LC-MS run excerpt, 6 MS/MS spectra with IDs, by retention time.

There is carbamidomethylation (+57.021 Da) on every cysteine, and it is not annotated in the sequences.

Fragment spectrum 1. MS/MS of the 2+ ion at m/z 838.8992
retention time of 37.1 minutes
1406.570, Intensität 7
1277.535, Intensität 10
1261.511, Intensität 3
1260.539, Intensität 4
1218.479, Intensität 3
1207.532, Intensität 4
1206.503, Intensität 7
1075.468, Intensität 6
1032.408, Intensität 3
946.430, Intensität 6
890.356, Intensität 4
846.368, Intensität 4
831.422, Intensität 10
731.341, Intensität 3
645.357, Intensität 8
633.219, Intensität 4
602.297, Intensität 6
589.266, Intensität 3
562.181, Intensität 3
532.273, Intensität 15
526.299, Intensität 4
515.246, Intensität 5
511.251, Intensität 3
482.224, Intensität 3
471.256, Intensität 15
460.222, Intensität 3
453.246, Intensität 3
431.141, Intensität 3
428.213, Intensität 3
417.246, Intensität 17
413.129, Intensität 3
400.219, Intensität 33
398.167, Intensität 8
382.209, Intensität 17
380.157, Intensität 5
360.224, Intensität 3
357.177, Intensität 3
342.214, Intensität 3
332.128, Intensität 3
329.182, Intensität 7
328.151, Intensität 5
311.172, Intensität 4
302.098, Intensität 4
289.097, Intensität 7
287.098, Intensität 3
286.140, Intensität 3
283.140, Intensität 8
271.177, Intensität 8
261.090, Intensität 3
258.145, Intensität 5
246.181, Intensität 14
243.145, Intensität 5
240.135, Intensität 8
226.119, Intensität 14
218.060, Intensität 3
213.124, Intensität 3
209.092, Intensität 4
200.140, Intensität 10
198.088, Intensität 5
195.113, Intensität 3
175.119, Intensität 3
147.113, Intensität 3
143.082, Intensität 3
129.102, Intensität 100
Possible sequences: {"AAKEAMEDGEIDGNKV": "almost certain, 99%"}
Taxon: Homo sapiens
Order taken from the database: G9-E10, K15-V16
Identified fragments: b2 (143.08); y2 (246.18); b3 (271.18); int(IDG) (286.14); int(DGN) (287.10); int(EDG) (302.10); int(AKE-H2O) (311.17); int(AKE) (329.18); int(EAM) (332.13); y3-H2O (342.21); y3 (360.22); b4-H2O (382.21); b4 (400.22); y4 (417.25); int(EDGE) (431.14); b5-H2O (453.25); int(KEAM) (460.22); b5 (471.26); y5-NH3 (515.25); y5 (532.27); b6 (602.30); y6 (645.36); b7 (731.34); y8 (831.42); b8 (846.37); b12 (1260.54)

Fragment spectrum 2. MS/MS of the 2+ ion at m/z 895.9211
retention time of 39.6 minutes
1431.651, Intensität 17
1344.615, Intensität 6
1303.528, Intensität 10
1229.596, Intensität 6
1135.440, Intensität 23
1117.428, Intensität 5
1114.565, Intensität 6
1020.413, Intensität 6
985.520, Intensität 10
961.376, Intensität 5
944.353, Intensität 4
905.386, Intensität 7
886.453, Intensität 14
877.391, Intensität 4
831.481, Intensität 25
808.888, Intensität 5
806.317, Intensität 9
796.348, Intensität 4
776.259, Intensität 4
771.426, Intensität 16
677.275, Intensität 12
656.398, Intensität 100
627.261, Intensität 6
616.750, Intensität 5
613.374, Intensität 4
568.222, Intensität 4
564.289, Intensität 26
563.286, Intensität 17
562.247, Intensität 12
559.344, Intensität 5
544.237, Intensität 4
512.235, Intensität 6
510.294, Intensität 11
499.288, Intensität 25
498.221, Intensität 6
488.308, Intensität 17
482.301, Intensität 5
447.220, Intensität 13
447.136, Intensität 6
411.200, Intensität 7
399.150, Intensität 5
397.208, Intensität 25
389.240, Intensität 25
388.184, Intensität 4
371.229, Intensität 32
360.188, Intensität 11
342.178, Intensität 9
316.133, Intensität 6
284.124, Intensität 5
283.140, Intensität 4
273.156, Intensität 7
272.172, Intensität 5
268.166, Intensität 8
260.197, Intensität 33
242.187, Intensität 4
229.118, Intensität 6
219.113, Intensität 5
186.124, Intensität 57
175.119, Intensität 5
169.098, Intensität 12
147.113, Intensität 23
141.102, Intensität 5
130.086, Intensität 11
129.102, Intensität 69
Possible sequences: {"SSGKSDDEVDDPAVELK": "almost certain, 99%"}
Taxon: Homo sapiens
Order taken from the database: G3-K4
Identified fragments: y1-H2O (129.10); y1-NH3 (130.09); int(PA-CO) (141.10); y1 (147.11); int(PA) (169.10); int(GK) (186.12); int(EV) (229.12); y2-H2O (242.19); y2 (260.20); int(PAV) (268.17); int(SGK) (273.16); int(DPA) (284.12); b4-H2O (342.18); b4 (360.19); y3-H2O (371.23); int(GKSD) (388.18); y3 (389.24); int(PAVE) (397.21); int(DDPA) (399.15); int(SDDE) (447.14); b5 (447.22); y4 (488.31); int(PAVEL) (510.29); b6-H2O (544.24); y5 (559.34); b6 (562.25); b11++ (568.22); b12++ (616.75); y6 (656.40); b7 (677.28); y7 (771.43); b8 (806.32); y15++ (808.89); a9 (877.39); y8 (886.45); b9 (905.39); y9 (985.52); b10 (1020.41); y10 (1114.57); b11-H2O (1117.43); b11 (1135.44); y11 (1229.60); b13 (1303.53); y12 (1344.62); y13 (1431.65)

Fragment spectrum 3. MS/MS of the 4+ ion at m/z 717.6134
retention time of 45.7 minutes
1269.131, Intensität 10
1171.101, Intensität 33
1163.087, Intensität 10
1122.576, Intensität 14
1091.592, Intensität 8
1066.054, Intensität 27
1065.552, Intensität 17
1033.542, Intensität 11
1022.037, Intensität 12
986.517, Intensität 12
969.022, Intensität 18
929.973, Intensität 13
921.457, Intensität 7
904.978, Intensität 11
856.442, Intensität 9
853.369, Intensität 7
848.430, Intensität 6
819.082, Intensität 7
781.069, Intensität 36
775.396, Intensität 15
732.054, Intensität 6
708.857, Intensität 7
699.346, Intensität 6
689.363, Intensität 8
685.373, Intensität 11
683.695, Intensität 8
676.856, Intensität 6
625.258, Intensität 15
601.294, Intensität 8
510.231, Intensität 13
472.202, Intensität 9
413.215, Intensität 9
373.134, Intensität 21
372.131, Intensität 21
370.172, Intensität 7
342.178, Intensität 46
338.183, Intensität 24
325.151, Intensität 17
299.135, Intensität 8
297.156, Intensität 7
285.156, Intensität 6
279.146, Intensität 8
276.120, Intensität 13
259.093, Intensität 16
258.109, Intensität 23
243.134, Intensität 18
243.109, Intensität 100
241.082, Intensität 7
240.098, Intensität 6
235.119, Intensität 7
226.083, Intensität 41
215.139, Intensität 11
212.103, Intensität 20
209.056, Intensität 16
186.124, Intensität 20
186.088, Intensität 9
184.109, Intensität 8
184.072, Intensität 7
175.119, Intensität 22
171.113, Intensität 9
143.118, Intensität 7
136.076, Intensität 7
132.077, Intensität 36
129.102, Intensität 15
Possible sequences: {"NQVANPNSAIFGGARPREEVVQKEQE": "highly likely, 90%"}
Taxon: Homo sapiens
Order taken from the database: N1-Q2, G12-E24, Q25-E26
Identified fragments: int(VA-CO) (143.12); int(VA) (171.11); int(NP-CO) (184.11); int(AN) (186.09); int(NP) (212.10); b2-NH3 (226.08); b2 (243.11); y2-H2O (258.11); y2-NH3 (259.09); y2 (276.12); int(VAN) (285.16); int(PNS) (299.14); b3-NH3 (325.15); b3 (342.18); int(PNSA) (370.17); b4 (413.22); b5-NH3 (510.23); y21+++ (781.07); y22+++ (819.08); y15++ (856.44); y16-NH3++ (921.46); y16++ (929.97); y17++ (986.52); y18++ (1022.04); y19++ (1065.55); y19++ 13C (1066.05); y20++ (1122.58); y21++ (1171.10)

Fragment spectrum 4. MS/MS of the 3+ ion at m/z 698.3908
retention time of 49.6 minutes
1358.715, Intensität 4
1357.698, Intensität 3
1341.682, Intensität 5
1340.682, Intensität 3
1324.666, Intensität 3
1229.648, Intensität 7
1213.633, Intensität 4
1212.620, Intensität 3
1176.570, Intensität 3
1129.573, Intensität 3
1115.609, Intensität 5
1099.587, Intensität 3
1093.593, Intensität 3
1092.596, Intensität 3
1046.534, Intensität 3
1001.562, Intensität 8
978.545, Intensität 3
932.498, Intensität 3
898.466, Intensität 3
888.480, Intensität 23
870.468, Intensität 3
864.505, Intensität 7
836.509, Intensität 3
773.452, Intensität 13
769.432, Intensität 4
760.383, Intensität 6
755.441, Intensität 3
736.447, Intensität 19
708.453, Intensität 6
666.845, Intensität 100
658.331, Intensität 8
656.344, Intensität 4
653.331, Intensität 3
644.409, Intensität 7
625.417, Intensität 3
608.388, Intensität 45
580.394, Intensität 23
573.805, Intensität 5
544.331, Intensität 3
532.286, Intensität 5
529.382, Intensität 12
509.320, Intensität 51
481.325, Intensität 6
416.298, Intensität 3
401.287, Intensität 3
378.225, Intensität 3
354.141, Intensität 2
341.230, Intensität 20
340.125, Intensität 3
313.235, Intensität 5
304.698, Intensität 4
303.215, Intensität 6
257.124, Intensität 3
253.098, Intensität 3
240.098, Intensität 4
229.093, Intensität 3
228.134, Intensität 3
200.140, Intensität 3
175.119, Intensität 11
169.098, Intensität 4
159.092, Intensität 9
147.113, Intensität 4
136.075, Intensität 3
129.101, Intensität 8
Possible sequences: {"RALPAVQQNNLDEDLIRK": "almost certain, 99%"}
Taxon: Homo sapiens
Order taken from the database: R1-L3, P4-A5
Identified fragments: y1-H2O (129.10); y1 (147.11); int(PA) (169.10); y3-NH3++ (200.14); int(VQ) (228.13); int(NN) (229.09); int(QQ) (257.12); y2 (303.22); b6++ (304.70); a3 (313.24); b3 (341.23); y6-H2O++ (378.23); y3 (416.30); a5 (481.33); b5 (509.32); y4 (529.38); a6 (580.39); b6 (608.39); y5 (644.41); a7 (708.45); b7 (736.45); y6-H2O (755.44); y6 (773.45); a8 (836.51); b8 (864.51); y7-H2O (870.47); y7 (888.48); b9 (978.55); y8 (1001.56); b10 (1092.60); b10 13C (1093.59); y9 (1115.61); y10-NH3 (1212.62); y10-NH3 13C (1213.63); y10 (1229.65); y11-NH3 (1340.68); y11-NH3 13C (1341.68); y11 (1357.70)

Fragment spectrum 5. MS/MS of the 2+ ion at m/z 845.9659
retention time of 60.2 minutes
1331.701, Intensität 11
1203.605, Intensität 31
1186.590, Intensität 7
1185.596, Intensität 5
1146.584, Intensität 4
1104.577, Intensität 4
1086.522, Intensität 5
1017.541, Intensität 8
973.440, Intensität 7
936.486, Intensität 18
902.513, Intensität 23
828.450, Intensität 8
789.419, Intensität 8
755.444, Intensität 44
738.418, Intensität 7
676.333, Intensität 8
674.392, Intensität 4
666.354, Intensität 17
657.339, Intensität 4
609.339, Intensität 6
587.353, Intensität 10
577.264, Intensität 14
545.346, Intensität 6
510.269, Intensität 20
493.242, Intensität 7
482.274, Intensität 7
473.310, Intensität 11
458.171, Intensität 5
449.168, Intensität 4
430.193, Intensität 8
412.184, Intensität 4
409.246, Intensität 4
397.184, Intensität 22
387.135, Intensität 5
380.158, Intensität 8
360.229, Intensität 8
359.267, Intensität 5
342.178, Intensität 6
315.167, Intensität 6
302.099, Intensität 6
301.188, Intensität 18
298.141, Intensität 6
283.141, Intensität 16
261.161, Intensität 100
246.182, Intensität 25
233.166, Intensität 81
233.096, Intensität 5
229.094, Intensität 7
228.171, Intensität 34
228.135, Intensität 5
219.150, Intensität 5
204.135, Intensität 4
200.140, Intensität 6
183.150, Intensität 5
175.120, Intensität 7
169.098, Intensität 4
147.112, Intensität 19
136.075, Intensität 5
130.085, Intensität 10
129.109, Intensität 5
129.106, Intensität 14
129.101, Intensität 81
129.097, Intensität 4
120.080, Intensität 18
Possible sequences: {"LFVKGEDFPANNIVK": "almost certain, 99%"}
Taxon: Homo sapiens
Order taken from the database: L1-F2, P9-A10
Identified fragments: imm F (120.08); y1-H2O (129.10); y1-NH3 (130.09); y1 (147.11); int(PA) (169.10); int(NI-CO) (200.14); int(NI) (228.14); y2-H2O (228.17); int(NN) (229.09); a2 (233.17); y2 (246.18); b2 (261.16); int(PAN) (283.14); int(GED) (302.10); int(KGE) (315.17); int(NNI) (342.18); y3 (359.27); b3 (360.23); int(PANN) (397.18); int(KGED) (430.19); int(GEDF) (449.17); y4 (473.31); int(PANNI) (510.27); b5 (545.35); y5 (587.35); int(PANNIV) (609.34); y12++ (666.35); b6 (674.39); y7-NH3 (738.42); y7 (755.44); b7 (789.42); y8 (902.51); b8 (936.49); y9 (1017.54); b10 (1104.58); y10 (1146.58); y11-H2O (1185.60); y11-H2O 13C (1186.59); y11 (1203.61); y12 (1331.70)

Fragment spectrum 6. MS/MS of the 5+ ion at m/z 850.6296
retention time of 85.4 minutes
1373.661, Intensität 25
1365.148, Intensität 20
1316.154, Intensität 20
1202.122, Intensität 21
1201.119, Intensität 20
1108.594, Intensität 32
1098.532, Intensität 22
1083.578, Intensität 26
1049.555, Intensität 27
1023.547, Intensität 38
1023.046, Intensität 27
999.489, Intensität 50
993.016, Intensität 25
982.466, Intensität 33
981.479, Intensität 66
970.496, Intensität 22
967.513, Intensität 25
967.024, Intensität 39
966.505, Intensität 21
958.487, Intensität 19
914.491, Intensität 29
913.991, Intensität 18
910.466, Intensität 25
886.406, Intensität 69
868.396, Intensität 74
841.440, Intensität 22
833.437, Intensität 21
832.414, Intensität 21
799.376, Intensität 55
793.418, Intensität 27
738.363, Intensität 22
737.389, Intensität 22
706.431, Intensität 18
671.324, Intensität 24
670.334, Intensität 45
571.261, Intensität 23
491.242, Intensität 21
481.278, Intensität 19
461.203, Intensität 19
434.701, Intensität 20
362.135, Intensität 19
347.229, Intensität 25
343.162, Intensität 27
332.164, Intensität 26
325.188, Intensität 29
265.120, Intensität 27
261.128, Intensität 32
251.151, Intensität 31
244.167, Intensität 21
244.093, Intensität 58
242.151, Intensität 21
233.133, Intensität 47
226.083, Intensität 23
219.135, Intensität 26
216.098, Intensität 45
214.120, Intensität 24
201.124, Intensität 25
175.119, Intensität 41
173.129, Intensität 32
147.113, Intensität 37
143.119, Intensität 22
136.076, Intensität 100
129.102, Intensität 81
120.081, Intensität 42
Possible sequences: {"FAHTNVESLVNEYDDNGEGIILFRPSHLTNKFEDKTV": "highly likely, 90%"}
Taxon: Homo sapiens
Order taken from the database: F1-N5, V10-E12, Y13-I20, L22-K31, F32-D34, T36-V37
Identified fragments: imm F (120.08); imm Y (136.08); y2-H2O (201.12); y2 (219.14); int(GEG-H2O) (226.08); int(GEG) (244.09); int(NVE) (343.16); y3 (347.23); b8-H2O++ (434.70); b9-H2O++ (491.24); b5 (571.26); b6 (670.33); b12++ (671.32); y6 (738.36); b7 (799.38); b8-H2O (868.40); b8 (886.41); y16++ (966.51); b9-H2O (981.48); b9-NH3 (982.47); b9 (999.49); y17++ (1023.05); y17++ 13C (1023.55)

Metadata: Taxon: Homo sapiens. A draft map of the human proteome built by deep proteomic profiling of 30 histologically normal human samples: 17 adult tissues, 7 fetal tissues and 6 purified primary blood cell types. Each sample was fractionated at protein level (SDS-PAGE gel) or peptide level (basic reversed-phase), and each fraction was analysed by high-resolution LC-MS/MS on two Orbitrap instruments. Conditions of this sample: clinical group: histologically normal; time: fetal; material: liver; extract: basic reversed-phase peptide fractionation; method: basic reversed-phase fractionation, LTQ Orbitrap Elite; fraction: 19. Fragmentation type: HCD.